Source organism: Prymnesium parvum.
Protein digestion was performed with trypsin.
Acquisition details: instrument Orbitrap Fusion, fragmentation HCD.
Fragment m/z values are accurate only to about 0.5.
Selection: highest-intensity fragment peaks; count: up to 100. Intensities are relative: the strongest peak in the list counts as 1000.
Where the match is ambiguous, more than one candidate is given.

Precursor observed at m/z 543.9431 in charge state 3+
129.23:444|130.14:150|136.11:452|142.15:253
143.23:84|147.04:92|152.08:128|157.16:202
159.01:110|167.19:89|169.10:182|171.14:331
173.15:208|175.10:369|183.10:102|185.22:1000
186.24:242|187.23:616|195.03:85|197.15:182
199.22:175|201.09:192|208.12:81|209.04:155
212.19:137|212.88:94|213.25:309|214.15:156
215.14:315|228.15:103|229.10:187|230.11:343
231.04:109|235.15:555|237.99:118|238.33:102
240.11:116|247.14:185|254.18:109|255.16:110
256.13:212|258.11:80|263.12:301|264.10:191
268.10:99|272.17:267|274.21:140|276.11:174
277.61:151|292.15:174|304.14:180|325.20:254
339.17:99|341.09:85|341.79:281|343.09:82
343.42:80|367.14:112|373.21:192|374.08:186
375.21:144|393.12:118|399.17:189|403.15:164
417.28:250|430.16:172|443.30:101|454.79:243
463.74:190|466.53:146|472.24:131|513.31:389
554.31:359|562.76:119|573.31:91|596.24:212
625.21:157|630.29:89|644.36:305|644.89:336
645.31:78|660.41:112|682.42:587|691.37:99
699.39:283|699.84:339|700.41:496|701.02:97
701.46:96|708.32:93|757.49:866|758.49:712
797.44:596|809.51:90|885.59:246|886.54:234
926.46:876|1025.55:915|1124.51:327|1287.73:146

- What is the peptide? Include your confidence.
  1) LTQYVVEDGAHLER - secure, 99%

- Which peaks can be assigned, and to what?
    1025.55 y9
  926.46 y8
  187.23 a2
  797.44 y7
  682.42 y6
  136.11 immonium Y
  513.31 y9^2
  175.10 y1
  554.31 y4
  1124.51 y10
  215.14 b2
  644.36 y11^2
  325.20 b3-H2O
  417.28 y3
  157.16 y1-H2O
  463.74 y8^2
  399.17 y7^2 or y3-H2O
  197.15 b2-H2O
  304.14 y2
  625.21 y5
  1287.73 y11
  562.76 y10^2
  708.32 y12^2

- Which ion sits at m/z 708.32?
  m/z: 708.32 | Ion: y12^2 | Description: the last 12 residues (QYVVEDGAHLER), charge 2+